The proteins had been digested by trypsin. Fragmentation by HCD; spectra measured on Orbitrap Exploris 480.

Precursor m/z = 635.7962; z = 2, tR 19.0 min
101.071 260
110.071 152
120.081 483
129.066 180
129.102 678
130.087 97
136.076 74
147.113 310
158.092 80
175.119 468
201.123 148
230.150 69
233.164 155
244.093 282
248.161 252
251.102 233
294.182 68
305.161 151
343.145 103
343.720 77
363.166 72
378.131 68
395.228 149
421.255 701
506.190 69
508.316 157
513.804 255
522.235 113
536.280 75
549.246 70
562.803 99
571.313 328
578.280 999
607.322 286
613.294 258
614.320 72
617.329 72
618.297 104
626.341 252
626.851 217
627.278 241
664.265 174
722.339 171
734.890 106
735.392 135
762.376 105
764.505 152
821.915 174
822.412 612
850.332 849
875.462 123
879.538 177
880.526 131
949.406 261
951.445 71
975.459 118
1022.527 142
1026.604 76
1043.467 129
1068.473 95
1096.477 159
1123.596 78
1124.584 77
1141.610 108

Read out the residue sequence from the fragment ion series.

Precursor m/z 635.7962 at 2+ works out to 1269.578 Da neutral mass.

y series, read from the C-terminus, starting from water plus a proton (19.018):
y1 175.119: +156.101 = R
y3 421.255: +246.136 = tentatively F + V, order unknown
y4 536.280: +115.025 = D
y5 607.322: +71.042 = A
y6 722.339: +115.017 = D
From the end of the y ladder to the whole peptide (MH+): 548.25 = a gap of unknown composition

b series | from N-terminus | start H+ (1.007):
b? 549.246: +548.239 = a gap of unknown composition
b? 664.265: +115.019 = D
b? 850.332: +186.067 = tentatively W, or A + D, or E + G, order unknown
b? 949.406: +99.074 = V
b? 1096.477: +147.071 = F
Last b -> MH+ - H2O (whole peptide): 156.10 = R

Reading, N- to C-terminus: [548.239]DADVFR (unresolved stretches are given as masses).

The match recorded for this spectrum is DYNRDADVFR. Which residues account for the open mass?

548.239: DYNR, 548.234 by calculation
Whole peptide: calculated 1269.574 Da, measured 1269.578.

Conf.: 99%
What each peak is: 175.119 y1+, 421.255 y3+, 536.280 y4+, 607.322 y5+, 722.339 y6+, 578.280 y9++, 549.246 b4+, 664.265 b5+, 850.332 b7+, 949.406 b8+, 1096.477 b9+, 158.092 y1-NH3+, 305.161 y2-NH3+, 975.459 y8-NH3+, 251.102 a2+, 1068.473 a9+, 627.278 precursor-NH3++, 120.081 imm F, 136.076 imm Y